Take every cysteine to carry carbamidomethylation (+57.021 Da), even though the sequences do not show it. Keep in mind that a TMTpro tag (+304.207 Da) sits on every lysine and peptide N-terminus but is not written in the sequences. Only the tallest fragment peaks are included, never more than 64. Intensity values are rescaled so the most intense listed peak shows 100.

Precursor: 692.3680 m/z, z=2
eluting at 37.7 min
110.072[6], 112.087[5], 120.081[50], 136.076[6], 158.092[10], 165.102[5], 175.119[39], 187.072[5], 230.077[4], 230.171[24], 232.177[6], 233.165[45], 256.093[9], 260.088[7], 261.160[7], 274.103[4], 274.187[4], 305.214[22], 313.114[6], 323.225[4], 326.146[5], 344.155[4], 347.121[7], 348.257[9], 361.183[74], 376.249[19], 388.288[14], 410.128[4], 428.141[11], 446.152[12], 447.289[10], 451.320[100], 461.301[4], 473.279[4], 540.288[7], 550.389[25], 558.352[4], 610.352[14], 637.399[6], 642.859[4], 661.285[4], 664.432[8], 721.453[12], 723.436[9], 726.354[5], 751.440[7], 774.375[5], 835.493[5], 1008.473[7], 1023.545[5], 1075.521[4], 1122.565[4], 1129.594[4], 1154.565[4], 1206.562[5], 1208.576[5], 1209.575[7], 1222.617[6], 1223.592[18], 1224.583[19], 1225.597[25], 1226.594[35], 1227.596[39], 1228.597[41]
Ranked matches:
1. AAYLANDGER	90%
Modifications: only the fixed ones | Error: +7.2 ppm | Share of listed intensity explained: 27% | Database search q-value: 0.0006 | Observed mass: 1382.721 Da | Order not fixed by the main ion series: A5-D7, G8-E9
Peak identities:
y3: 361.183
y1: 175.119
whole tag: 305.214
b1: 376.249
b3: 610.352
y1-NH3: 158.092
b2: 447.289
a1: 348.257
b4: 723.436
y9: 1008.473
imm(Y): 136.076
b7: 1023.545
imm(R-NH3): 112.087
y7: 774.375
y6: 661.285
y3-NH3: 344.155

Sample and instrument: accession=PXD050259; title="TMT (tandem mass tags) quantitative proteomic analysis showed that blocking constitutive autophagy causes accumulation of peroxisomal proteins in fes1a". Origin (species): Arabidopsis thaliana. Conditions of this sample: material: seedlings; medium: MS solid medium. Enzymatic digestion was performed using trypsin. The peptide ions were fragmented by HCD; the mass spectrometer was Q Exactive HF.